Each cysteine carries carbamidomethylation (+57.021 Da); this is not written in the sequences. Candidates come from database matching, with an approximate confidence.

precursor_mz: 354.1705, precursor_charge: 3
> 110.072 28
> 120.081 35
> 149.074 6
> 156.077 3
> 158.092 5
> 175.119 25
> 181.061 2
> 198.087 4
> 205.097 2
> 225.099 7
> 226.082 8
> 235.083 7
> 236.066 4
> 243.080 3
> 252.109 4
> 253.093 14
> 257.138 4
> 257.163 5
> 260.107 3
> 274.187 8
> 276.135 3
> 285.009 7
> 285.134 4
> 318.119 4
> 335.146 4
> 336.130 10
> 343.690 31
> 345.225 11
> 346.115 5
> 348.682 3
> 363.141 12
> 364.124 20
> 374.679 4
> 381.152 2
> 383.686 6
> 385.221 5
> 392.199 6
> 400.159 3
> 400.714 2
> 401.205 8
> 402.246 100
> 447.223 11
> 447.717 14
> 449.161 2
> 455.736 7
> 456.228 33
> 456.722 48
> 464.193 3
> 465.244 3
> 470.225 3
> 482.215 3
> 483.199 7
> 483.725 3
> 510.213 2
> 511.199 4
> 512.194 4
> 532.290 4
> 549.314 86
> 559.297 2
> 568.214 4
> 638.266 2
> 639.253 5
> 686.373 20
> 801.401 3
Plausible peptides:
1. MQN[+0.9840]HFGAVR, 0.98
Mods: deamidation on N3
Chemical formula: C45H69N15O13S
Precursor error: -2.2 ppm
Explained intensity: 67%
Bonds covered: 7 of 8
Protein: Nucleoporin p54 (NUP54, Q7Z3B4)
Protein positions: 440-448
Neutral mass: 1059.490 Da
Residues whose order the peaks leave open: M1-Q2
Fragment annotation:
mz,ion
175.12,y1
274.19,y2
345.23,y3
402.25,y4
549.31,y5
686.37,y6
343.69,y6++
801.40,y7
401.21,y7++
260.11,b2
512.19,b4
158.09,y1-NH3
257.16,y2-NH3
385.22,y4-NH3
532.29,y5-NH3
456.72,y8-NH3++
243.08,b2-NH3
205.10,int FG
225.10,int N[+0.9840]H-CO
253.09,int N[+0.9840]H
257.14,int HF-CO
276.14,int FGA
285.13,int HF
381.15,int QN[+0.9840]H
400.16,int N[+0.9840]HF
110.07,imm(H)
120.08,imm(F)

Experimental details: Taxonomy: Homo sapiens. Enzymatic digestion was performed using trypsin. Fragmentation by HCD.